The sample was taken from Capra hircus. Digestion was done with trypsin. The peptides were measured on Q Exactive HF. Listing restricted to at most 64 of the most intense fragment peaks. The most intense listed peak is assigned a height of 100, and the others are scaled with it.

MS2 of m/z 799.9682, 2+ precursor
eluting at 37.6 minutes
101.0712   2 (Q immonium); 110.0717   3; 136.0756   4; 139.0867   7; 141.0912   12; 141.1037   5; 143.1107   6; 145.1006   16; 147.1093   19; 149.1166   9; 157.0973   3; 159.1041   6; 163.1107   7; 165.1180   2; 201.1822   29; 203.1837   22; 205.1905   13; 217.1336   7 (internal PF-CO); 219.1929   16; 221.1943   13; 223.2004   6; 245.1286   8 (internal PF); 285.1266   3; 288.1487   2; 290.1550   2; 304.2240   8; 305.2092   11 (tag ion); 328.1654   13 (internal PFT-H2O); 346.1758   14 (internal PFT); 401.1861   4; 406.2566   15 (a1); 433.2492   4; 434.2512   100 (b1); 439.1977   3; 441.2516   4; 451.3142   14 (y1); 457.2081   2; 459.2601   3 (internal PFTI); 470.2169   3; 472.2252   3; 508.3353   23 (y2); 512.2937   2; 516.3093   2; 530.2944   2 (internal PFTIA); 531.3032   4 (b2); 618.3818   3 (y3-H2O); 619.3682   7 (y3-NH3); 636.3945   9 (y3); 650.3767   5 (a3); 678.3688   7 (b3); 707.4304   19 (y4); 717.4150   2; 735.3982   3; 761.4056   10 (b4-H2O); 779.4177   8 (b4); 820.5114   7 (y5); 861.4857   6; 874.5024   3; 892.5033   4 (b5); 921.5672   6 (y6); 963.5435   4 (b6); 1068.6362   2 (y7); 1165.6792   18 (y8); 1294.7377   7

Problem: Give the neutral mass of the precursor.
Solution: 1597.922 Da; that is (m/z − 1.00728) times 2.

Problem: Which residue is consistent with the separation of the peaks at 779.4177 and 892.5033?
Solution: The difference is 113.0856, which corresponds to leucine or isoleucine (L/I), residue mass 113.0841.

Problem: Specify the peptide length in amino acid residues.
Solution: A total of 9 residues.

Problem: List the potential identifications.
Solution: [iTRAQ8plex]-EPFTIAQGK[iTRAQ8plex] (0.99)